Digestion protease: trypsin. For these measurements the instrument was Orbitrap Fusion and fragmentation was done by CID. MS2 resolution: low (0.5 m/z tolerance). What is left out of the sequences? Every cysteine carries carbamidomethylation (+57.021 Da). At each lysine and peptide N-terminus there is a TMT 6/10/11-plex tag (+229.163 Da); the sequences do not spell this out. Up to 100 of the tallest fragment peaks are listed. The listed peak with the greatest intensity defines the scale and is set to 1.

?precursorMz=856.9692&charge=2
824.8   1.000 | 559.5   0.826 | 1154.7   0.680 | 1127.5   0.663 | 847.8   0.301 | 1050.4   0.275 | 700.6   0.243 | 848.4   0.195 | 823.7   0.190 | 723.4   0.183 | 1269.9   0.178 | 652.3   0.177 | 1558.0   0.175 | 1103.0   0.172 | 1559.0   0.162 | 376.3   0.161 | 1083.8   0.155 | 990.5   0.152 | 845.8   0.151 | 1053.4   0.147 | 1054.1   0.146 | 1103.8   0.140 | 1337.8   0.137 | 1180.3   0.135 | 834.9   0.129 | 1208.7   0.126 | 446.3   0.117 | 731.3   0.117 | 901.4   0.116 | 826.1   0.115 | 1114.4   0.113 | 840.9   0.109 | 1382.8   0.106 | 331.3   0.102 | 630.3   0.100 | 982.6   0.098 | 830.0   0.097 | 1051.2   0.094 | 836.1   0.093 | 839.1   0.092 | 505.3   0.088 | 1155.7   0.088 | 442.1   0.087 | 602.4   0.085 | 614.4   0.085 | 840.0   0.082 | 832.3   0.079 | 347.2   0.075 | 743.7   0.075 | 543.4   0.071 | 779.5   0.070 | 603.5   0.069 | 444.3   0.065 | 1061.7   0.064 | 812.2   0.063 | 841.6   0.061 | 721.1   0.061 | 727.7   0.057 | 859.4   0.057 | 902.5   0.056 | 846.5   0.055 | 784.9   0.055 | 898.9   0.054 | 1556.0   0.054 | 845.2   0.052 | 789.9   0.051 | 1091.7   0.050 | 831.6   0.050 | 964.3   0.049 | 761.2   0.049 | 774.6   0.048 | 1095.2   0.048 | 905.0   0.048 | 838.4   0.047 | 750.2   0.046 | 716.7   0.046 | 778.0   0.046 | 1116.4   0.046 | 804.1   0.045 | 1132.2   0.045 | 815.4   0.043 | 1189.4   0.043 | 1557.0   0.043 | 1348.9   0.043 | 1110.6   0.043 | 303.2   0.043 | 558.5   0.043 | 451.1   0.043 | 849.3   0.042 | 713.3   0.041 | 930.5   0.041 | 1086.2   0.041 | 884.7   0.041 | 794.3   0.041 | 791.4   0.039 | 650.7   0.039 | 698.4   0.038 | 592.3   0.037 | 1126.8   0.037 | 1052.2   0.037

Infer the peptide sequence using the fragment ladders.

The 2+ precursor ion, m/z 856.9692, has neutral mass 1711.924 Da.

y series, read from the C-terminus, starting from water plus a proton (19.018):
y1 376.3: +357.3 = K(+229.16)
y2 505.3: +129.0 = E
y3 652.3: +147.0 = F
y4 723.4: +71.1 = A
y6 982.6: +259.2 = a gap, perhaps C(+57.02) + V, or M + Q
y7 1083.8: +101.2 = T
y8 1154.7: +70.9 = A
y9 1269.9: +115.2 = D
y10 1382.8: +112.9 = L/I
Delta mass, final y ion to intact peptide (MH+): 330.1 = T with the terminal +229.16

Series: b; read from: N-terminus; start: a proton (1.007):
b1 331.3: +330.3 = T with the terminal +229.16
b2 444.3: +113.0 = L/I
b3 559.5: +115.2 = D
b4 630.3: +70.8 = A
b5 731.3: +101.0 = T
b6 859.4: +128.1 = Q
b7 990.5: +131.1 = M
b8 1061.7: +71.2 = A
b9 1208.7: +147.0 = F
b10 1337.8: +129.1 = E
Gap between the last b ion and the whole peptide (MH+, less water): 357.1 = K(+229.16)

The peptide that matches is TLDATQMAFEK, with a calculated mass of 1711.922 Da. These steps cannot tell L from I.

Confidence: almost certain
Peak annotations:
ion	m/z
y1	376.3
y2	505.3
y3	652.3
y4	723.4
y6	982.6
y7	1083.8
y8	1154.7
y9	1269.9
y10	1382.8
b1	331.3
b2	444.3
b3	559.5
b4	630.3
b5	731.3
b6	859.4
b7	990.5
b8	1061.7
b9	1208.7
b10	1337.8
b5-H2O	713.3
b6-H2O	841.6
a1	303.2
a4	602.4
a6	831.6
precursor-H2O++	847.8
y8 isotope	1155.7